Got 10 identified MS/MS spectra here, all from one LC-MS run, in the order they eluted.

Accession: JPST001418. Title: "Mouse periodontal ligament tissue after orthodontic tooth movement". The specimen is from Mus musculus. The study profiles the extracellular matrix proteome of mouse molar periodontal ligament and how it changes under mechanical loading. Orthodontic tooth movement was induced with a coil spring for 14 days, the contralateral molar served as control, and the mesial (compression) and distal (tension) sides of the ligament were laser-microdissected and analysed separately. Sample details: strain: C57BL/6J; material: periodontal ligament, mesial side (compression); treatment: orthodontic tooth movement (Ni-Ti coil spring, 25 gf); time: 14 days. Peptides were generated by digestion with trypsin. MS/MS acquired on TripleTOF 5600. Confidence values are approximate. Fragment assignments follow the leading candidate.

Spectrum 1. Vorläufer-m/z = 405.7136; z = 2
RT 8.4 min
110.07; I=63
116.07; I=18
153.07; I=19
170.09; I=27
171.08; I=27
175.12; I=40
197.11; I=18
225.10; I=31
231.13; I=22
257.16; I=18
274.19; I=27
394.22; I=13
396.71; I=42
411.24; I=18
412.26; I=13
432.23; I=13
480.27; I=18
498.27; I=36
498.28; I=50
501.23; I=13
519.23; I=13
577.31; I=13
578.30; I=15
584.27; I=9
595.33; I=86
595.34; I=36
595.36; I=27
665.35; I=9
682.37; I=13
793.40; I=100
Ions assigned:
175.12: y(1) +R
274.19: y(2) +V
411.24: y(3) +H
498.28: y(4) +S
595.33: y(5) +P
682.37: y(6) +S
257.16: y(2)-17
394.22: y(3)-17
480.27: y(4)-18
578.30: y(5)-17
665.35: y(6)-17
519.23: b(5)-18
396.71: prec-18(2+)
110.07: H immonium
First choice: QSPSHVR, almost certain
Formula: C33H55N13O11; Error: -2.2 ppm; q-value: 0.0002; Residues whose order the peaks leave open: none

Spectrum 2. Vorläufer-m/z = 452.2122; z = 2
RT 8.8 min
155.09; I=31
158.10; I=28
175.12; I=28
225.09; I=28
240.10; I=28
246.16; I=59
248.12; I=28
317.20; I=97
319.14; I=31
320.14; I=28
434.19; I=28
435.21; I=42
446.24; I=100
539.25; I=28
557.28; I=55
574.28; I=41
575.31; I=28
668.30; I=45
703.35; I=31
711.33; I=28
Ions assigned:
175.12: y(1) +R
246.16: y(2) +A
317.20: y(3) +A
446.24: y(4) +E
574.28: y(5) +Q
703.35: y(6) +E
557.28: y(5)-17
First choice: EAEQEAAR, almost certain
Formula: C35H58N12O16; Error: +0.5 ppm; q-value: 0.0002; Residues whose order the peaks leave open: E1-A2

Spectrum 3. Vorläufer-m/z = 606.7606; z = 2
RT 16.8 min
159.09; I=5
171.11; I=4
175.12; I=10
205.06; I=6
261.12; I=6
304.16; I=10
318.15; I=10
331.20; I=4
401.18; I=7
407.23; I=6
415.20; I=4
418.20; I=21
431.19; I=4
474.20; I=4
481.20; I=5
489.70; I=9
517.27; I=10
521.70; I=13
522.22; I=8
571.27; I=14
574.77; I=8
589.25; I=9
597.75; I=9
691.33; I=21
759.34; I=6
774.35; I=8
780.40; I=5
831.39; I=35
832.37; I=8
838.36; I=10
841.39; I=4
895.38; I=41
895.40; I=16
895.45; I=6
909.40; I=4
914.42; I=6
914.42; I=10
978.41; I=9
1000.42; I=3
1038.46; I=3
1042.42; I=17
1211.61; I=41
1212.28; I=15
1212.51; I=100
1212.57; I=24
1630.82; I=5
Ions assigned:
175.12: y(1) +R
304.16: y(2) +E
418.20: y(3) +N
517.27: y(4) +V
691.33: y(5) +C[+71.0371]
838.36: y(6) +M[+15.9949]
895.38: y(7) +G
1042.42: y(8) +M[+15.9949]
521.70: y(8)(2+)
171.11: b(2) +GL
318.15: b(3) +M[+15.9949]
401.18: y(3)-17
597.75: prec-18(2+)
1212.51: prec
First choice: GLM[+15.9949]GM[+15.9949]C[+71.0371]VNER, highly likely

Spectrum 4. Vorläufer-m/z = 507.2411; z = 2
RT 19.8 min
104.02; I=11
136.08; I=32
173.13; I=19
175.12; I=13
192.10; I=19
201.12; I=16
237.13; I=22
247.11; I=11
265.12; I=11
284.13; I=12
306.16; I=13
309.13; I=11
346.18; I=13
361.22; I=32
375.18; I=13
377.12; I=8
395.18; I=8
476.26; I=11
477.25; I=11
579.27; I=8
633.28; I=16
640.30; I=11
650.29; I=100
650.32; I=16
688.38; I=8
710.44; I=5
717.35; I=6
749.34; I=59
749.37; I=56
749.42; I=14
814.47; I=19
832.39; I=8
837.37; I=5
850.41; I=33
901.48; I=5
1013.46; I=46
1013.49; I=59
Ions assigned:
175.12: y(1) +R
361.22: y(3) +SV
650.29: y(5) +C[+71.0371]D
749.37: y(6) +V
375.18: y(6)(2+)
850.41: y(7) +T
265.12: b(2) +YT
832.39: y(7)-18
247.11: b(2)-18
346.18: b(3)-18
237.13: a(2)
173.13: int TV-28
201.12: int TV
136.08: Y immonium
First choice: YTVC[+71.0371]DSVR, highly likely

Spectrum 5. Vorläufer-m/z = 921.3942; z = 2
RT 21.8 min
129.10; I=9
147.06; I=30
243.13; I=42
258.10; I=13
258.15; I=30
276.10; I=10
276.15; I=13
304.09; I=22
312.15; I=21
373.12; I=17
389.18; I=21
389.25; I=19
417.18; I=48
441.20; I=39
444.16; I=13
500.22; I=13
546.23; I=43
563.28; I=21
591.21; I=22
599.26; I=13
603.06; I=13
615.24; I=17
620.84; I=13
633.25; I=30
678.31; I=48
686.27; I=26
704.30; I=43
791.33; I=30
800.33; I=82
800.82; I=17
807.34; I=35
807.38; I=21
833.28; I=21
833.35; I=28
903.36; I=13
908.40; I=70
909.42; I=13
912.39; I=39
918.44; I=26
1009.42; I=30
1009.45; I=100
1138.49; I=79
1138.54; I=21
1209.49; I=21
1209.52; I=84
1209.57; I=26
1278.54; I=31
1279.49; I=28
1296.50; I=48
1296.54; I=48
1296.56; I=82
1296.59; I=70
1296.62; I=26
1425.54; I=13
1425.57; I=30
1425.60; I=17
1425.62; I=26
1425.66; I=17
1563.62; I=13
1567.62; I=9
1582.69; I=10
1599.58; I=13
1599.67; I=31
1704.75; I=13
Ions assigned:
276.15: y(2) +EK
563.28: y(4) +C[+71.0371]I
678.31: y(5) +D
807.34: y(6) +E
908.40: y(7) +T
1009.45: y(8) +T
1138.49: y(9) +E
1209.52: y(10) +A
1296.56: y(11) +S
1425.60: y(12) +E
1599.67: y(13) +C[+71.0371]
800.33: y(13)(2+)
243.13: b(2) +IE
417.18: b(3) +C[+71.0371]
546.23: b(4) +E
633.25: b(5) +S
704.30: b(6) +A
833.35: b(7) +E
1279.49: b(11)
258.15: y(2)-18
1278.54: y(11)-18
791.33: y(13)-18(2+)
615.24: b(5)-18
686.27: b(6)-18
389.18: a(3)
912.39: prec-18(2+)
First choice: IEC[+71.0371]ESAETTEDC[+71.0371]IEK, highly likely

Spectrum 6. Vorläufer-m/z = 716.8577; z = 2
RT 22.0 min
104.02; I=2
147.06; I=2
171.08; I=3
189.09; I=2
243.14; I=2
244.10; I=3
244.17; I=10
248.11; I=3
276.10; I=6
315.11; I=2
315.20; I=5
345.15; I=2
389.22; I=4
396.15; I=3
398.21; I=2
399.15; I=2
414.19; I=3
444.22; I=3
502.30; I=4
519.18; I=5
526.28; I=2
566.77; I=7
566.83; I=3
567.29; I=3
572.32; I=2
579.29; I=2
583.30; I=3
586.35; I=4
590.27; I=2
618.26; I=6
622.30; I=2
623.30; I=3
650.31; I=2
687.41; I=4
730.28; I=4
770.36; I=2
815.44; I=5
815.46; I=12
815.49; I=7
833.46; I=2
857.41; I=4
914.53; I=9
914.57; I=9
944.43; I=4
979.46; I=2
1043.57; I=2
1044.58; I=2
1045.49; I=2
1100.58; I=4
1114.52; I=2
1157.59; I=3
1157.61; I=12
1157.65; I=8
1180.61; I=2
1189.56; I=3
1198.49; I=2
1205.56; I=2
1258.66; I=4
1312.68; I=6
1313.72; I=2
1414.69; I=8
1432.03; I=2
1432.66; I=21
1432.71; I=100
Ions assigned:
244.17: y(2) +PK
315.20: y(3) +A
586.35: y(6) +SAL
687.41: y(7) +T
815.46: y(9) +GA
914.53: y(10) +V
1043.57: y(11) +E
1100.58: y(12) +G
1157.61: y(13) +G
1258.66: y(14) +T
276.10: b(2) +C[+71.0371]T
519.18: b(5) +GGE
618.26: b(6) +V
1189.56: b(13)
315.11: b(3)-18
248.11: a(2)
1432.71: prec
1044.58: y(11) isotope
First choice: C[+71.0371]TGGEVGATSALAPK, highly likely

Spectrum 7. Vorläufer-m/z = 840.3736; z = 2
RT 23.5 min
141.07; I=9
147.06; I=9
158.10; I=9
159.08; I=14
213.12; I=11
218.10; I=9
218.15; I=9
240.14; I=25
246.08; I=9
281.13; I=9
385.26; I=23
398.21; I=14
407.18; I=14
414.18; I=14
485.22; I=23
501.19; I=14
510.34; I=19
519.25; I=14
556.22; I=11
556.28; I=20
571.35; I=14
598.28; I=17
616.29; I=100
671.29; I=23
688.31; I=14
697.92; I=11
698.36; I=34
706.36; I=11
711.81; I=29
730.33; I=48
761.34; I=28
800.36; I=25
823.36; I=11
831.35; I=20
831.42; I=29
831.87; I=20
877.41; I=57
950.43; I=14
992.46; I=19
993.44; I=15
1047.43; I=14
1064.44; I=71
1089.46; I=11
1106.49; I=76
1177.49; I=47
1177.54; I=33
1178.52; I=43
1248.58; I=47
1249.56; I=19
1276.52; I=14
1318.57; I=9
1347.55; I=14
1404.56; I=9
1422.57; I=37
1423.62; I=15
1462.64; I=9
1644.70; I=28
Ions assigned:
218.15: y(2) +AK
519.25: y(5) +DAD
616.29: y(6) +P
730.33: y(7) +N
877.41: y(8) +F
1106.49: y(10) +ND
1177.49: y(11) +A
711.81: y(13)(2+) +C[+71.0371]A
761.34: y(14)(2+) +V
688.31: b(7)
1064.44: b(10) +DFN
1276.52: b(12) +PD
1347.55: b(13) +A
598.28: y(6)-18
1089.46: y(10)-17
1404.56: y(13)-18
240.14: b(3)-18
414.18: b(4)-18
485.22: b(5)-18
671.29: b(7)-17
1047.43: b(10)-17
831.35: prec-18(2+)
831.87: prec-17(2+)
First choice: GTVC[+71.0371]AANDFNPDADAK, highly likely

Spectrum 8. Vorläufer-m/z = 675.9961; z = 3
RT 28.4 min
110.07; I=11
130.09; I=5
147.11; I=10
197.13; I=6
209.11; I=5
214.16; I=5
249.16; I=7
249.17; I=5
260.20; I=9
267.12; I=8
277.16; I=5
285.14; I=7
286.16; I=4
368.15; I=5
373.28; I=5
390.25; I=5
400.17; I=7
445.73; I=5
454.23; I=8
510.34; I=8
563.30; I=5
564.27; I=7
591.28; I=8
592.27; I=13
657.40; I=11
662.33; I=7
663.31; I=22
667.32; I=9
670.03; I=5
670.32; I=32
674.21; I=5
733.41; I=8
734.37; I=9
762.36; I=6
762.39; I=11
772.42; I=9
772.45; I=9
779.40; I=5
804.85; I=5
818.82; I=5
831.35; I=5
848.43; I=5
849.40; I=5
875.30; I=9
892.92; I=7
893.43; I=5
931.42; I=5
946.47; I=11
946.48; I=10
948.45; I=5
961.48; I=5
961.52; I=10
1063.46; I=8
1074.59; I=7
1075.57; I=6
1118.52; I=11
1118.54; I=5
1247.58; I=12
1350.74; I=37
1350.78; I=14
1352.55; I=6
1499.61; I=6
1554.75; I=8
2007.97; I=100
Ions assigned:
147.11: y(1) +K
260.20: y(2) +L
373.28: y(3) +I
510.34: y(4) +H
657.40: y(5) +F
772.42: y(6) +D
946.48: y(7) +C[+71.0371]
1118.52: y(9) +GD
1247.58: y(10) +E
1554.75: y(13) +HAV
892.92: y(15)(2+) +TE
779.40: b(7)
130.09: y(1)-17
454.23: b(4)-18
591.28: b(5)-18
592.27: b(5)-17
662.33: b(6)-18
663.31: b(6)-17
762.39: b(7)-17
445.73: b(8)-18(2+)
948.45: b(9)-17
1063.46: b(10)-17
1352.55: b(12)-17
1499.61: b(13)-17
818.82: b(14)-17(2+)
931.42: b(16)-18(2+)
670.32: prec-17(3+)
209.11: int HA
368.15: int TEH
110.07: H immonium
First choice: QLTEHAVEGDC[+71.0371]DFHILK, highly likely

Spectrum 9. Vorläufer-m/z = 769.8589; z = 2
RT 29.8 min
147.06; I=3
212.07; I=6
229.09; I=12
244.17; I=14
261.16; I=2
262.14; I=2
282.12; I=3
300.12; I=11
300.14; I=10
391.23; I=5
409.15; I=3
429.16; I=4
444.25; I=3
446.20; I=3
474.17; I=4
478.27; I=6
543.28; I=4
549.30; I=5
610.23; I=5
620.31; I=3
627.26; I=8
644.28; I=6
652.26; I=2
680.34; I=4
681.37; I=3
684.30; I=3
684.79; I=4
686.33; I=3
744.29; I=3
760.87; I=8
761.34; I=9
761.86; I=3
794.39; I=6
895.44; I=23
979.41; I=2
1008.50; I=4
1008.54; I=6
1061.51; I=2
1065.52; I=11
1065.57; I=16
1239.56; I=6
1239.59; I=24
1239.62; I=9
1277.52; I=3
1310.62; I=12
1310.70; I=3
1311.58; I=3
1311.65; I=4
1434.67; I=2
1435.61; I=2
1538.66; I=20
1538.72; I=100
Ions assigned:
244.17: y(2) +PK
391.23: y(3) +F
478.27: y(4) +S
549.30: y(5) +A
680.34: y(6) +M
794.39: y(7) +N
895.44: y(8) +T
1008.54: y(9) +I
1065.52: y(10) +G
1239.59: y(11) +C[+71.0371]
620.31: y(11)(2+)
1310.62: y(12) +A
229.09: b(2) +NN
474.17: b(4) +AC[+71.0371]
644.28: b(6) +GI
212.07: b(2)-17
282.12: b(3)-18
627.26: b(6)-17
1277.52: b(12)-18
761.34: prec-17(2+)
First choice: NNAC[+71.0371]GITNMASFPK, highly likely

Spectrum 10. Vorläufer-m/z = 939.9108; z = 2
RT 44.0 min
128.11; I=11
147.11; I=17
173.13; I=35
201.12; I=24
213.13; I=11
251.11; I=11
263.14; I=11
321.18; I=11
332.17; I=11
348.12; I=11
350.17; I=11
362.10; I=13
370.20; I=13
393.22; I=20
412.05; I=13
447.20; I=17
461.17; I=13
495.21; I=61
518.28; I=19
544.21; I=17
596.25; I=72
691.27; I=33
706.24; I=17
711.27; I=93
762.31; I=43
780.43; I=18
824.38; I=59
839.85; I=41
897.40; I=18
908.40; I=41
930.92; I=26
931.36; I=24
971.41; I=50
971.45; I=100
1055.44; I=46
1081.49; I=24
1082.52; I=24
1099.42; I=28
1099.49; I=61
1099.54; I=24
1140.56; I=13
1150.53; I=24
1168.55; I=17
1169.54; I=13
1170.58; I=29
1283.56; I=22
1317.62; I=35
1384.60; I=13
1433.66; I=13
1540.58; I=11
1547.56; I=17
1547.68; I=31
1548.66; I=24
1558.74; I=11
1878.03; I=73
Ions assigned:
147.11: y(1) +K
495.21: y(3) +C[+71.0371]C[+71.0371]
596.25: y(4) +T
711.27: y(5) +D
824.38: y(6) +L
971.45: y(7) +F
1099.49: y(8) +Q
1547.68: y(12)
839.85: y(13)(2+) +M
201.12: b(2) +TV
332.17: b(3) +M
1055.44: b(9)
1168.55: b(10) +L
1283.56: b(11) +D
1384.60: b(12) +T
1081.49: y(8)-18
544.21: b(5)-18
691.27: b(6)-18
762.31: b(7)-18
1150.53: b(10)-18
173.13: a(2)
930.92: prec-18(2+)
461.17: int VMDD
First choice: TVMDDFAQFLDTC[+71.0371]C[+71.0371]K, highly likely